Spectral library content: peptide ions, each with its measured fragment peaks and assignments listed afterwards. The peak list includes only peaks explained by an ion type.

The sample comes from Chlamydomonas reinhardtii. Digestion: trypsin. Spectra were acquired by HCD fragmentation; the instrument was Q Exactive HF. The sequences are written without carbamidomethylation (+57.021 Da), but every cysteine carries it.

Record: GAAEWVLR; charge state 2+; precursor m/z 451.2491
BEGIN PEAKS
(101.071 57) <a(2)>
(102.055 8) <immonium E>
(115.087 6) <int(AA-CO)>
(129.066 68) <b(2)>
(143.082 7) <int(AA)>
(158.093 4) <y(1)-NH3>
(159.092 30) <immonium W>
(173.092 30) <int(AE-CO)>
(175.119 45) <y(1)>
(200.103 34) <b(3)>
(201.087 30) <int(AE)>
(258.161 5) <int(WV-CO)>
(271.177 12) <y(2)-NH3>
(278.666 5) <y(4)-NH3(2+)>
(286.155 6) <int(WV)>
(288.203 26) <y(2)>
(329.145 4) <b(4)>
(370.245 5) <y(3)-NH3>
(387.166 9) <int(AEW)>
(387.271 36) <y(3)>
(556.322 5) <y(4)-NH3>
(573.351 100) <y(4)>
(684.382 14) <y(5)-H2O>
(702.393 40) <y(5)>
(773.431 42) <y(6)>
END PEAKS
Confidence: secure

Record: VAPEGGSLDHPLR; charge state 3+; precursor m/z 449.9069
BEGIN PEAKS
(102.056 6) <immonium E>
(110.072 71) <immonium H>
(143.118 58) <a(2)>
(158.092 8) <y(1)-NH3>
(171.113 31) <b(2)>
(173.128 33) <int(SL-CO)>
(175.119 72) <y(1)>
(199.108 66) <int(PE-CO)>
(201.124 15) <int(SL)>
(202.083 6) <int(GGS)>
(227.103 31) <int(PE)>
(258.145 11) <int(GSL)>
(261.661 22) <y(4)(2+)>
(271.176 8) <y(2)-NH3>
(288.203 17) <y(2)>
(319.174 7) <y(5)(2+)>
(385.256 100) <y(3)>
(393.203 45) <y(11)(3+)>
(419.233 11) <y(7)(2+)>
(447.743 11) <y(8)(2+)>
(467.251 8) <y(9)-H2O(2+)>
(476.254 42) <y(9)(2+)>
(522.315 69) <y(4)>
(531.770 31) <y(10)-H2O(2+)>
(540.775 20) <y(10)(2+)>
(589.299 9) <y(11)(2+)>
(637.340 20) <y(5)>
(951.497 25) <y(9)>
(1080.548 10) <y(10)>
END PEAKS
Confidence: secure

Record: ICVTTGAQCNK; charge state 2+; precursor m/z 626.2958
BEGIN PEAKS
(101.071 18) <immonium Q>
(129.066 7) <int(GA)>
(129.103 33) <y(1)-H2O>
(130.086 15) <y(1)-NH3>
(133.043 10) <immonium C(cam)>
(147.113 20) <y(1)>
(173.128 8) <int(VT-CO)>
(183.113 9) <int(VT-H2O)>
(200.103 6) <int(AQ)>
(201.123 8) <int(VT)>
(232.111 41) <int(CV-CO)>
(246.126 25) <a(2)>
(260.106 17) <int(CV)>
(261.156 9) <y(2)>
(274.122 100) <b(2)>
(361.154 10) <int(CVT)>
(373.190 13) <b(3)>
(421.187 37) <y(3)>
(456.224 6) <b(4)-H2O>
(532.220 12) <y(4)-NH3>
(549.241 7) <y(4)>
(677.298 31) <y(6)>
(761.324 6) <y(7)-NH3>
(778.350 44) <y(7)>
(879.399 66) <y(8)>
(978.471 54) <y(9)>
(1138.486 7) <y(10)>
END PEAKS
Confidence: secure